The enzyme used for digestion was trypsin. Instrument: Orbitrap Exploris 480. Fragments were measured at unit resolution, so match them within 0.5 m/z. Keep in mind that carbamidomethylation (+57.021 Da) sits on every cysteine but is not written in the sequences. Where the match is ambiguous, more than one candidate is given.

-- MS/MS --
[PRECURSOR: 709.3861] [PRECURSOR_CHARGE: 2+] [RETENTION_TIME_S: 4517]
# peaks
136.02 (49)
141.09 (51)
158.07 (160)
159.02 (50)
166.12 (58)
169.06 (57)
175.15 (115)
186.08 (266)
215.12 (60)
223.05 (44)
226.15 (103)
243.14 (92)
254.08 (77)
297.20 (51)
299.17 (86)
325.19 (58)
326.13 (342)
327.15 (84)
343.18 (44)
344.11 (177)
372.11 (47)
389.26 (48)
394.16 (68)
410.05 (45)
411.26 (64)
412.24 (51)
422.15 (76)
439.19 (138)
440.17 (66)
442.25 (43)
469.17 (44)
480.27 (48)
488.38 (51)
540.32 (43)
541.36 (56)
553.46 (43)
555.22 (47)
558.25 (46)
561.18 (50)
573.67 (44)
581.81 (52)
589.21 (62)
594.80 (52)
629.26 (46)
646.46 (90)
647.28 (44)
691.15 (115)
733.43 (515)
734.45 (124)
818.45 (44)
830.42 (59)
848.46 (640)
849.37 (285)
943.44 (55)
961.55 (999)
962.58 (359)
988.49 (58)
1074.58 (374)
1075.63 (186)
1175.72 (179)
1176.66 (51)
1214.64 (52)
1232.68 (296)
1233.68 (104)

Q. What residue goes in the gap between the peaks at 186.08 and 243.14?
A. Delta = 57.06; match: glycine (G) (residue mass 57.02).

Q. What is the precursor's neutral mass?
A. In daltons, 1416.758, from (m/z − 1.00728) × 2.

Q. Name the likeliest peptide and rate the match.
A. {"NAGTIIDSGTVITR": 0.99}

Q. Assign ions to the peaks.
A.
175.15 → y1
389.26 → y3
488.38 → y4
646.46 → y6
733.43 → y7
848.46 → y8
961.55 → y9
1074.58 → y10
1175.72 → y11
1232.68 → y12
186.08 → b2
243.14 → b3
344.11 → b4
830.42 → y8-H2O
943.44 → y9-H2O
1214.64 → y12-H2O
169.06 → b2-NH3
226.15 → b3-NH3
326.13 → b4-H2O
439.19 → b5-H2O
553.46 → b6-NH3
215.12 → a3
158.07 → a2 or y1-NH3
647.28 → y6+i
734.45 → y7+i
849.37 → y8+i
962.58 → y9+i
1075.63 → y10+i
1176.66 → y11+i
1233.68 → y12+i

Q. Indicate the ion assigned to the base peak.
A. The peak at m/z 961.55 is the ion y9, which here means the last 9 residues (IDSGTVITR), charge 1+.

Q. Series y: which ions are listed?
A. y1, y3, y4, y6, y7, y8, y9, y10, y11 and y12.